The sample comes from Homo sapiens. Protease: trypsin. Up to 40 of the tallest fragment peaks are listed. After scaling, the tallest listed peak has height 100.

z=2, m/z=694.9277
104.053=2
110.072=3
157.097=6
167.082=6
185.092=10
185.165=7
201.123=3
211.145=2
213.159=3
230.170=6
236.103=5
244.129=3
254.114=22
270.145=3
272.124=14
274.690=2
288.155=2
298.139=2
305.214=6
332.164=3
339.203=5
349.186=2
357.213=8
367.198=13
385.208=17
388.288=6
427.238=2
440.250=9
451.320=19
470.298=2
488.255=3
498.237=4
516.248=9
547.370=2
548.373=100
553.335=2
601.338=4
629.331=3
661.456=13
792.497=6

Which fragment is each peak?
451.320 → y1
548.373 → y2
661.456 → y3
792.497 → y4
213.159 → b2
185.165 → a2
157.097 → int PS-CO
167.082 → int PS-H2O
185.092 → int PS
201.123 → int SL
211.145 → int LP
254.114 → int PSS-H2O
270.145 → int SSL-H2O
272.124 → int PSS
288.155 → int SSL
332.164 → int SLM
385.208 → int LPSS
516.248 → int PSSLM
629.331 → int PSSLML
104.053 → Imm-M
305.214 → whole tag

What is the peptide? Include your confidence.
VLPSSLMLPK(+304.21) 99%

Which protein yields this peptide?
Citramalyl-CoA lyase, mitochondrial (CLYBL, Q8N0X4), residues 128 to 137.